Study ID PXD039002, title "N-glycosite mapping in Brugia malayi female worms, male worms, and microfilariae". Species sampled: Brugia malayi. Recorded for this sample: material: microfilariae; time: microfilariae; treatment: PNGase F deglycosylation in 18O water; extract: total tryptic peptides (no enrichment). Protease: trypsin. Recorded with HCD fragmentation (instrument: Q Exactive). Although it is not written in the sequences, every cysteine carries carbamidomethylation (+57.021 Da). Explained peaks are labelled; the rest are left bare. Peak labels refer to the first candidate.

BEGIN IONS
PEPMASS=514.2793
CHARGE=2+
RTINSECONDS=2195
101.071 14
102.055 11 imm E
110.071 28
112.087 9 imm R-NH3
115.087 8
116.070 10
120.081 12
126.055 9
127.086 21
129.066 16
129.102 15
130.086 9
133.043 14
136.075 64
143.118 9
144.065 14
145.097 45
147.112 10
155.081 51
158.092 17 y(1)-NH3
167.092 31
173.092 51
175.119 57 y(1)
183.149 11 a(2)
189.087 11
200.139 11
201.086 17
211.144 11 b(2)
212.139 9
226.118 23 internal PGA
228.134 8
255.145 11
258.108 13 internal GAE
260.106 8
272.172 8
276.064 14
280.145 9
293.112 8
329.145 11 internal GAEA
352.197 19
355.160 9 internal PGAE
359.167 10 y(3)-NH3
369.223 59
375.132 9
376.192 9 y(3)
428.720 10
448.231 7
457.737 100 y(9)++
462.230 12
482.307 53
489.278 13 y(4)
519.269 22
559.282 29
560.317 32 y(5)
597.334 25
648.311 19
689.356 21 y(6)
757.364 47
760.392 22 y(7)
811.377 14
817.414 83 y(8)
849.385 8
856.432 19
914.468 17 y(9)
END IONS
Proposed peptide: IPGAEAINSR
Certainty: 0.99
Could also be: none close
Formula: C43H74N14O15; Explained intensity: 35%; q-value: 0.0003; Order not fixed by the main ion series: N8-S9
Likely also present: TAVCDIPPR, 2+, precursor 514.76. Ions: b(2) 173.092, y(2) 272.172, y(3) 369.223, y(4) 482.307, y(5) 597.334, y(6) 757.364, y(7) 856.432